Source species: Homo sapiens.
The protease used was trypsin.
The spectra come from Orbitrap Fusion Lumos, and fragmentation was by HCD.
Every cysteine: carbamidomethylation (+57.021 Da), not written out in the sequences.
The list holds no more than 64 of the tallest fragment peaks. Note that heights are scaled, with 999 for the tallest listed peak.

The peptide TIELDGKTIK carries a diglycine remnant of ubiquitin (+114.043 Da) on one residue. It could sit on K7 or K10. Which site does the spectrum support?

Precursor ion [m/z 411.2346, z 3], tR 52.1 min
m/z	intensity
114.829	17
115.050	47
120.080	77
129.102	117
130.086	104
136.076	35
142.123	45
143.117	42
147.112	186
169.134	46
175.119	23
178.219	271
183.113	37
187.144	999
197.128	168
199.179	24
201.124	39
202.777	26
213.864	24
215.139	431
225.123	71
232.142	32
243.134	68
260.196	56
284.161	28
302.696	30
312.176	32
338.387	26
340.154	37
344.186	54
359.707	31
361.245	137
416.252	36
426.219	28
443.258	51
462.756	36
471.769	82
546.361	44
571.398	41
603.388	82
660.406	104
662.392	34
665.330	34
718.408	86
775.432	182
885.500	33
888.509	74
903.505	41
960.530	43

The modification sits at K7, so the peptide is TIELDGK[GG]TIK. y1 at 147.112, y2 at 260.196 and y3 at 361.245 can be explained by K7 but not by K10.

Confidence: 0.99
Assignments:
m/z 147.112: y1
m/z 260.196: y2
m/z 361.245: y3
m/z 603.388: y4
m/z 660.406: y5
m/z 775.432: y6
m/z 888.509: y7
m/z 215.139: b2
m/z 344.186: b3
m/z 129.102: y1-H2O
m/z 130.086: y1-NH3
m/z 197.128: b2-H2O
m/z 187.144: a2
m/z 225.123: IE-H2O internal
m/z 243.134: IE internal